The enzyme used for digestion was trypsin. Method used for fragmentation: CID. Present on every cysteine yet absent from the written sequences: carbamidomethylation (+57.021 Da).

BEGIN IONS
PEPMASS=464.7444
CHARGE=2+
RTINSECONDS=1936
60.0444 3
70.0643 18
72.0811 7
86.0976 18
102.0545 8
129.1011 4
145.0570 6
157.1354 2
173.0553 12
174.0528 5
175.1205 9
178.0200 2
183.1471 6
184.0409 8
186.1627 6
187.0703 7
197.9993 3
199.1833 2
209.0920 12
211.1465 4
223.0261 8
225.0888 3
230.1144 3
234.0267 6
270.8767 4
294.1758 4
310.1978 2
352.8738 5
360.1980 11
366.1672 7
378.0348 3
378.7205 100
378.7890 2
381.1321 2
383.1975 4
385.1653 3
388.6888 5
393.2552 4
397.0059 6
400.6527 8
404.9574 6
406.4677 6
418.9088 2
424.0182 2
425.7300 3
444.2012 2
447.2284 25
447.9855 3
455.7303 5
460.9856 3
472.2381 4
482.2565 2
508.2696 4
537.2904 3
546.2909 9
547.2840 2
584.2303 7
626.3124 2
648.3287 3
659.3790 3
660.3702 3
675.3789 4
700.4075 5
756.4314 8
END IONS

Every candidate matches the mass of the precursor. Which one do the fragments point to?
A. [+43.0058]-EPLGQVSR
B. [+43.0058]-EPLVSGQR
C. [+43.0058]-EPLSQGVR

Answer B: [+43.0058]-EPLVSGQR.

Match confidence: fairly high
Explained peaks: imm. S at 60.0444 | imm. P at 70.0643 | imm. V at 72.0811 | imm. L/I at 86.0976 | imm. E at 102.0545 | b1 at 173.0553 | y1 at 175.1205 | y3 at 360.1980 | y7++ at 378.7205 | b3 at 383.1975 | y4 at 447.2284 | b4 at 482.2565 | y5 at 546.2909 | b6 at 626.3124 | y6 at 659.3790 | y7 at 756.4314